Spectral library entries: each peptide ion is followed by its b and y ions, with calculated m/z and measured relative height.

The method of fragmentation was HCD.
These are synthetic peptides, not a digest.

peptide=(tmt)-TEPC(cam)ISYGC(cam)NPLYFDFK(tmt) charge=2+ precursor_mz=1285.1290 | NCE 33
(331.218,200) b(1) | (376.276,340) y(1) | (460.260,899) b(2) | (523.344,999) y(2) | (557.313,30) b(3) |
(638.371,260) y(3) | (717.344,170) b(4) | (785.440,310) y(4) | (830.428,220) b(5) | (917.460,140) b(6) |
(948.503,190) y(5) | (1055.502,30) y(15)++ | (1061.587,20) y(6) | (1080.523,90) b(7) | (1137.545,40) b(8) |
(1158.640,250) y(7) | (1272.683,60) y(8) | (1297.575,40) b(9) | (1411.618,110) b(10) | (1432.713,20) y(9) |
(1489.735,50) y(10) | (1508.671,10) b(11) | (1621.755,20) b(12) | (1652.798,10) y(11) | (1739.830,20) y(12)

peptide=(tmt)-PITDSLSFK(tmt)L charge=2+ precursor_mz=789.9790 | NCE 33
(440.307,430) b(2) | (489.360,160) y(2) | (541.355,170) b(3) | (636.428,170) y(3) | (656.382,999) b(4) |
(723.460,290) y(4) | (724.432,859) b(9)++ | (743.414,180) b(5) | (836.544,100) y(5) | (856.498,180) b(6) |
(923.576,649) y(6) | (943.530,130) b(7) | (1038.603,180) y(7) | (1090.598,80) b(8) | (1139.651,330) y(8) |
(1252.735,80) y(9)

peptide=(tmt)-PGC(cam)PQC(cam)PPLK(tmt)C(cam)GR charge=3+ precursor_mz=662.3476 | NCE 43
(175.119,290) y(1) | (232.140,70) y(2) | (384.244,230) b(2) | (392.171,90) y(3) | (480.287,40) y(6)++ |
(528.813,150) y(7)++ | (544.275,999) b(3) | (608.828,50) y(8)++ | (641.328,30) b(4) | (721.384,120) y(10)++ |
(749.429,40) y(4) | (769.386,220) b(5) | (862.513,40) y(5) | (905.962,20) b(12)++ | (929.417,90) b(6) |
(959.566,140) y(6) | (1056.619,300) y(7) | (1216.649,70) y(8) | (1441.760,80) y(10)

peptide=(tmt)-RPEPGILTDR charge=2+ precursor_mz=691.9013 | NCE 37
(175.119,999) y(1) | (290.146,30) y(2) | (383.724,50) b(5)++ | (386.222,20) y(7)++ | (386.271,410) b(1) |
(391.194,30) y(3) | (440.266,80) b(6)++ | (483.324,20) b(2) | (496.808,100) b(7)++ | (504.278,30) y(4) |
(547.332,40) b(8)++ | (604.845,230) b(9)++ | (612.367,210) b(3) | (617.362,20) y(5) | (674.383,90) y(6) |
(766.441,40) b(5) | (771.436,470) y(7) | (879.525,60) b(6) | (900.479,10) y(8) | (992.609,40) b(7) |
(997.531,709) y(9) | (1093.657,20) b(8) | (1208.684,410) b(9)

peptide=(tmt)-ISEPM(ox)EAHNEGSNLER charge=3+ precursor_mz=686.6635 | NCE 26
(175.119,350) y(1) | (304.162,50) y(2) | (343.254,110) b(1) | (417.246,30) y(3) | (430.286,30) b(2) |
(528.247,849) y(9)++ | (559.329,709) b(3) | (563.765,609) y(10)++ | (570.781,569) b(8)++ | (618.321,50) y(5) |
(627.803,430) b(9)++ | (628.287,290) y(11)++ | (675.342,569) y(6) | (692.324,470) b(10)++ | (720.835,70) b(11)++ |
(750.331,529) y(13)++ | (764.351,50) b(12)++ | (803.417,110) b(5) | (804.385,500) y(7) | (814.852,20) y(14)++ |
(821.372,130) b(13)++ | (858.368,150) y(15)++ | (877.914,140) b(14)++ | (918.428,999) y(8) | (932.460,290) b(6) |
(942.436,300) b(15)++ | (1003.497,400) b(7) | (1055.486,460) y(9) | (1126.524,90) y(10) | (1255.566,50) y(11)

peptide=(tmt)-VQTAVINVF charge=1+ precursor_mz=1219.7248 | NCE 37
(329.239,290) b(1) | (457.297,350) b(2) | (558.345,490) b(3) | (629.382,999) b(4) | (728.450,659) b(5) |
(841.534,200) b(6) | (955.577,180) b(7) | (1054.646,20) b(8)

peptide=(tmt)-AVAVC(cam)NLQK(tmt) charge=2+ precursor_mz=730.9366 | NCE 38
(301.207,949) b(1) | (376.276,999) y(1) | (400.276,719) b(2) | (471.313,929) b(3) | (504.334,380) y(2) |
(570.381,490) b(4) | (617.418,190) y(3) | (730.412,180) b(5) | (844.455,330) b(6) | (891.492,350) y(5) |
(957.539,110) b(7) | (990.560,170) y(6) | (1061.598,210) y(7) | (1085.598,110) b(8) | (1160.666,100) y(8)

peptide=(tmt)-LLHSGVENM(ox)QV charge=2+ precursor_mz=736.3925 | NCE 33
(246.145,140) y(2) | (343.254,120) b(1) | (369.229,140) b(5)++ | (393.180,130) y(3) | (418.763,180) b(6)++ |
(456.338,230) b(2) | (483.285,320) b(7)++ | (507.223,70) y(4) | (540.306,999) b(8)++ | (593.397,350) b(3) |
(613.824,959) b(9)++ | (636.266,10) y(5) | (677.853,450) b(10)++ | (680.429,160) b(4) | (737.451,190) b(5) |
(792.356,10) y(7) | (836.519,360) b(6) | (879.388,20) y(8) | (965.562,330) b(7) | (1016.447,20) y(9) |
(1079.605,240) b(8) | (1226.640,70) b(9)